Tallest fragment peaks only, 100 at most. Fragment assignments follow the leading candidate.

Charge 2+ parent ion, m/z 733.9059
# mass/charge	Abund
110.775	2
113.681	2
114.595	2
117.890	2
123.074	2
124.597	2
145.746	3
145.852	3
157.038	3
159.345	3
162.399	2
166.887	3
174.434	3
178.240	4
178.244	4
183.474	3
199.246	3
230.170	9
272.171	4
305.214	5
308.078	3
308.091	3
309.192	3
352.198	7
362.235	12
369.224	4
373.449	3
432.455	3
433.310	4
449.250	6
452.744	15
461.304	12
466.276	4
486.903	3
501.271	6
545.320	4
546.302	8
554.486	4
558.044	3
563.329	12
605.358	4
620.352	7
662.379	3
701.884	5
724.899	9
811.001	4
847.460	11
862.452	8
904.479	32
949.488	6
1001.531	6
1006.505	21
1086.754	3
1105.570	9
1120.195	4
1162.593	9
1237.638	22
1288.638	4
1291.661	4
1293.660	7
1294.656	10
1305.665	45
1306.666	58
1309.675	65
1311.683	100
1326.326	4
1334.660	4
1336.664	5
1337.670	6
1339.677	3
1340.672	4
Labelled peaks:
y2: 272.171
cleaved tag: 305.214
y3-NH3: 352.198
b1: 362.235
y3: 369.224
a2: 433.310
y4-NH3: 449.250
b2: 461.304
y4: 466.276
y5-NH3: 546.302
y5: 563.329
b4: 605.358
y6: 620.352
b5: 662.379
parent-H2O^2: 724.899
b7: 847.460
y9: 862.452
b8: 904.479
y10: 949.488
b9: 1001.531
y11: 1006.505
y12: 1105.570
Proposed peptides:
  (+304.21)-GVGSGGQGPPPPR, probability 99%
Elemental formula: C57[13C]7H104N18[15N]2O19
Calculated mass: 1465.7962 Da
Mass error: +0.7 ppm
Bond coverage: 10 of 12
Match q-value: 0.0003
Protein's organism: Homo sapiens

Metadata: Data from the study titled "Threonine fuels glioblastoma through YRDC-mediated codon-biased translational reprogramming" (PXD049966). The biological material was derived from Homo sapiens. The sample: strain: GSC456; material: glioblastoma stem cells; health: glioblastoma; fraction: 04. Protein digestion was performed with trypsin. Recorded with HCD fragmentation (instrument: Orbitrap Fusion Lumos).